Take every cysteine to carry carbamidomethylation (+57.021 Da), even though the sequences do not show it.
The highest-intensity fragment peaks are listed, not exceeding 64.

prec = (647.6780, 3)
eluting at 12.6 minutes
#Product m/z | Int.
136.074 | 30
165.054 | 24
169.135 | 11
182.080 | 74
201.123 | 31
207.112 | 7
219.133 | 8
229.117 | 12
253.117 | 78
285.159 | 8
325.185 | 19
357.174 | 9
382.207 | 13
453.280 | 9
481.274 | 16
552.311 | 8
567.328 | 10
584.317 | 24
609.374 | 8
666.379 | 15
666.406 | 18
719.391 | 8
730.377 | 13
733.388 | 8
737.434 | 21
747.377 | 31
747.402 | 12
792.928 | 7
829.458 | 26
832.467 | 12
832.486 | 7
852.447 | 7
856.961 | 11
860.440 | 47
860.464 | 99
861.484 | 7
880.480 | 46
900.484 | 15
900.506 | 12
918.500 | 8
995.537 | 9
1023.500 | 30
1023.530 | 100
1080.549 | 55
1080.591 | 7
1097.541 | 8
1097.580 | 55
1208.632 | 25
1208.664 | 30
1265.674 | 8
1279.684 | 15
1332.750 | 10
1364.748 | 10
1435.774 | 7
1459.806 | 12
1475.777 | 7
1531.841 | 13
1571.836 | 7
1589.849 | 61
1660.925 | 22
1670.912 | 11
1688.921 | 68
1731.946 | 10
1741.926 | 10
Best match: DIQARYIYGKPVQGVAY [99%]
Mods: none
Molecular formula: C90H137N23O25
Precursor mass error: -1.8 ppm
Explained intensity: 65%
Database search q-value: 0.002
Residues the ladder does not order: D1-I2, A4-R5, P11-G14
Interpreted peaks:
m/z 182.08: y1
m/z 253.12: y2
m/z 733.39: y7
m/z 861.48: y8
m/z 918.50: y9
m/z 792.93: y14^2
m/z 856.96: y15^2
m/z 229.12: b2
m/z 357.17: b3
m/z 584.32: b5
m/z 747.38: b6
m/z 860.46: b7
m/z 1023.53: b8
m/z 1080.55: b9
m/z 1208.63: b10
m/z 1589.85: b14
m/z 1688.92: b15
m/z 880.48: b16^2
m/z 1571.84: b14-H2O
m/z 1670.91: b15-H2O
m/z 1741.93: b16-H2O
m/z 201.12: a2
m/z 832.47: a7
m/z 995.54: a8
m/z 1660.93: a15
m/z 325.19: internal-PVQ
m/z 382.21: internal-PVQG
m/z 453.28: internal-KPVQ
m/z 481.27: internal-PVQGV
m/z 552.31: internal-PVQGVA
m/z 136.07: Y immonium

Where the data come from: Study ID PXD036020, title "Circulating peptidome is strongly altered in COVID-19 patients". Material from Homo sapiens was analysed. Experimental condition: material: citrate plasma; extract: peptides (anion exchange enrichment, C18 SPE); clinical group: SARS-CoV-2 negative control. Protease: none. Acquisition was done on Q Exactive Plus.